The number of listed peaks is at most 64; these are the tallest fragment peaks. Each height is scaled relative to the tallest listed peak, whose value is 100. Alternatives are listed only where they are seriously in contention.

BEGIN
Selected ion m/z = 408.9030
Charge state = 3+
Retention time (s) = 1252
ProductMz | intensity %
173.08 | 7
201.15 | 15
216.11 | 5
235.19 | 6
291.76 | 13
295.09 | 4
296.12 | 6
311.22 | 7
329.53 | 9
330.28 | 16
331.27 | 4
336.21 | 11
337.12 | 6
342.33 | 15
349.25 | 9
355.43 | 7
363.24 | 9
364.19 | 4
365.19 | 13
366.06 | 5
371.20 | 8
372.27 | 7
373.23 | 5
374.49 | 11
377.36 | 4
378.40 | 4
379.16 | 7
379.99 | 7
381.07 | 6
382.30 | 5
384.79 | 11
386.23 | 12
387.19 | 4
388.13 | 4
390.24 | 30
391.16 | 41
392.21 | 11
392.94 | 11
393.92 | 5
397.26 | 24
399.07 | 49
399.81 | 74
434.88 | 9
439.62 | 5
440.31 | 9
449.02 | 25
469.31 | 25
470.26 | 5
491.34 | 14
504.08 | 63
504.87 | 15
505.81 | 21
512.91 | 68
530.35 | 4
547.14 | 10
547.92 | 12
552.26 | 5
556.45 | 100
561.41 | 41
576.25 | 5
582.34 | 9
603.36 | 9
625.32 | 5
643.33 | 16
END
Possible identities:
1. LSQQADLPKPK (99%)
Monoisotopic mass: 1223.6874 Da | Mass error: -0.2 ppm | Share of listed intensity explained: 32% | Bonds covered: 8 of 10 | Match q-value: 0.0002 | Taxon: Haloferax volcanii | Precursor neutral mass: 1223.687 Da | Residues the ladder does not order: P8-K9, P10-K11
Fragment assignments: {"y4": 469.31, "y5 +L": 582.34, "y5 2+": 291.76, "y6 2+ +D": 349.25, "y7 2+ +A": 384.79, "y8 2+ +Q": 449.02, "y9 2+ +Q": 512.91, "y10 2+ +S": 556.45, "b2 +LS": 201.15, "b6": 643.33, "b9 2+ +LPK": 491.34, "b3-H2O": 311.22, "y4 13C": 470.26}

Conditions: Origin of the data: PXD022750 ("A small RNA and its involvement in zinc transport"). The sample comes from Haloferax volcanii. Experimental condition: strain: H66; genotype: wild type; material: cells; extract: cytosolic fraction; medium: Hv-Ca medium with uracil; time: exponential phase (OD650 0.6-0.74). The protein sample was treated with trypsin for digestion. Recorded with CID fragmentation (instrument: LTQ Orbitrap Velos). Fragment masses are of low resolution, good to about 0.5 m/z.